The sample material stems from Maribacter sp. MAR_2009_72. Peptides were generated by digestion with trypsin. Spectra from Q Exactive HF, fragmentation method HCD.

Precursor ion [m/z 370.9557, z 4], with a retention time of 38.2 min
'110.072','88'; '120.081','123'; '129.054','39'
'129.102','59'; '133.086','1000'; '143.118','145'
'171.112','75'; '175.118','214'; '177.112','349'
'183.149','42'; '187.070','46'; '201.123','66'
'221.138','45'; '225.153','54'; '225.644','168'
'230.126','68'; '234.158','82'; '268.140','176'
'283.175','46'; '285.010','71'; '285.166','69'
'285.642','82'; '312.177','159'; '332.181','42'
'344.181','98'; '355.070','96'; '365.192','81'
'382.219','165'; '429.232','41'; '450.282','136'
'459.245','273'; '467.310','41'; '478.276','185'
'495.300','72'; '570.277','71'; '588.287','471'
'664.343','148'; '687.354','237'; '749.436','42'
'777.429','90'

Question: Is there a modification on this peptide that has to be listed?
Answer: No modification to report.

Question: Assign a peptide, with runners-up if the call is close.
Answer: QRPIEGLVEFHR (0.99)

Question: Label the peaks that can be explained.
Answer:
588.29,y4
459.25,y3
687.35,y5
175.12,y1
478.28,b4-NH3
268.14,b2-NH3
382.22,b3
312.18,y2
664.34,b6-NH3
143.12,int GL-CO
120.08,F immonium
344.18,y5^2
777.43,b7-NH3
110.07,H immonium
285.64,y4-H2O^2
365.19,b3-NH3
171.11,int GL
495.30,b4
570.28,y4-H2O
285.17,b2
230.13,y3^2
187.07,int EG
332.18,b6-H2O^2
467.31,a4
429.23,y7^2